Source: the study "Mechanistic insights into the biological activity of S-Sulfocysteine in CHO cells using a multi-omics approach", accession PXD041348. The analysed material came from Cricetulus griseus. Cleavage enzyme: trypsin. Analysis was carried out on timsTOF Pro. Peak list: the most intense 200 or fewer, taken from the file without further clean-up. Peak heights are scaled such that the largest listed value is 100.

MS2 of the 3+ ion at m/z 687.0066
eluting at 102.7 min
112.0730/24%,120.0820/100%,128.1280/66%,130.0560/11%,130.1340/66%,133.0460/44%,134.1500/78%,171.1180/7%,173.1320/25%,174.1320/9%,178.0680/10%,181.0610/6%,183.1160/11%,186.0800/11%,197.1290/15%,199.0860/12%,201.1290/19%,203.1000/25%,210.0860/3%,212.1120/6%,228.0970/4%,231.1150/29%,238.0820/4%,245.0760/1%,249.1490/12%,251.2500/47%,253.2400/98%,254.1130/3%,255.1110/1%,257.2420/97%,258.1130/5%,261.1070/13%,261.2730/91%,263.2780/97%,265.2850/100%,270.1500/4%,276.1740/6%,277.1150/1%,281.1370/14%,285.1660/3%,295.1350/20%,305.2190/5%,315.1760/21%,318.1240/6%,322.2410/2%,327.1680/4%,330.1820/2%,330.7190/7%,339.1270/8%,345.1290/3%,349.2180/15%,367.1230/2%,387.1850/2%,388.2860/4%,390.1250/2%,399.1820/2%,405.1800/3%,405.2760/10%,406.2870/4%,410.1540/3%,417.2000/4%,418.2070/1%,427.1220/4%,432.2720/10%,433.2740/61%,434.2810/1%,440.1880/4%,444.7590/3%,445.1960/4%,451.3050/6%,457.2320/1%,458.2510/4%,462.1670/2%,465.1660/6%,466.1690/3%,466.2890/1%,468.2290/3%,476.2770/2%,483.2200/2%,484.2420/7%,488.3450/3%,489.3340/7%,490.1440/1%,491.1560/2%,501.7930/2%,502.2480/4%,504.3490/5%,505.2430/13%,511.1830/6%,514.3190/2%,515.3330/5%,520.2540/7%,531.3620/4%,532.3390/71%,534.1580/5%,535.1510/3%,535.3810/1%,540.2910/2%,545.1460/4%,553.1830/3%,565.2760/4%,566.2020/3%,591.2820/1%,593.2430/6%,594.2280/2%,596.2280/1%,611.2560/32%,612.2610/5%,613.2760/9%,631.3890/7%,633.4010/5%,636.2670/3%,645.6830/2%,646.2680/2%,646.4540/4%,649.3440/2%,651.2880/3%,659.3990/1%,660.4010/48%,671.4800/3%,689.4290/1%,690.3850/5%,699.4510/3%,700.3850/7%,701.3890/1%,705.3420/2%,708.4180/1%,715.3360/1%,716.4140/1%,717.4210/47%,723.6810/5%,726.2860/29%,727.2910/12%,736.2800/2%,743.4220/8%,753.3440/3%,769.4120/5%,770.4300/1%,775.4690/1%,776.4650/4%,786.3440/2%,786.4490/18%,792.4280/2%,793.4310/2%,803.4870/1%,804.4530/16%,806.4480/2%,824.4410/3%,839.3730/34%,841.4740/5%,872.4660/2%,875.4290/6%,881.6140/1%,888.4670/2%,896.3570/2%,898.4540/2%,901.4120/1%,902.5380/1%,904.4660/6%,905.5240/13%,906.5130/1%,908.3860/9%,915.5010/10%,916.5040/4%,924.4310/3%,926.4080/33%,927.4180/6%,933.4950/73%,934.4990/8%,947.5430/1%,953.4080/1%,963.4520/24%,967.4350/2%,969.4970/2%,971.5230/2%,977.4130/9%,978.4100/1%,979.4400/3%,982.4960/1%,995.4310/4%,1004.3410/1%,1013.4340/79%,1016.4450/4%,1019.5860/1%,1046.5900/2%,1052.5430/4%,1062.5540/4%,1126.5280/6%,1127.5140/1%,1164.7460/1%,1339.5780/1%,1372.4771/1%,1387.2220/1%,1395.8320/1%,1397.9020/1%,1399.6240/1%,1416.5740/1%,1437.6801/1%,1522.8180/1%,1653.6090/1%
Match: [+304.2071]-QVQGSEISSIDEFC[+57.0215]R
How sure: almost certain
Alternative assignments: none found
Modified residues: a TMTpro tag on the N-terminus and carbamidomethylation on C14
Molecular formula: C80[13C]7H140N22[15N]2O31S
Monoisotopic mass: 2058.0013 Da
Mass error: -1.6 ppm
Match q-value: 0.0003
Protein: Vacuolar protein sorting-associated protein 28 homolog (Vps28, G3HWL5)
Location: 83-97
Matched peaks: Imm-F (120.0820) | y8 (1013.4340) | reporter (134.1500) | b6 (933.4950) | b2 (532.3390) | reporter (130.1340) | reporter (128.1280) | b1 (433.2740) | b3 (660.4010) | b4 (717.4210) | y6 (839.3730) | y7 (926.4080) | y4 (611.2560) | y5 (726.2860) | b5-H2O (786.4490) | b5 (804.4530) | y5 isotope (727.2910) | a1 (405.2760) | y7-H2O (908.3860) | b6 isotope (934.4990) | b4-NH3 (700.3850) | y9 (1126.5280) | y4-H2O (593.2430) | y7 isotope (927.4180) | y2-NH3 (318.1240) | y4 isotope (612.2610) | a2 (504.3490) | int(SEIS) (417.2000) | int(SIDE) (445.1960) | y8-H2O (995.4310) | y4-NH3 (594.2280) | b7 (1046.5900) | int(GSEI) (387.1850) | b1 isotope (434.2810) | b4-NH3 isotope (701.3890) | y12 (1399.6240) | a4 (689.4290) | int(SEIS) isotope (418.2070)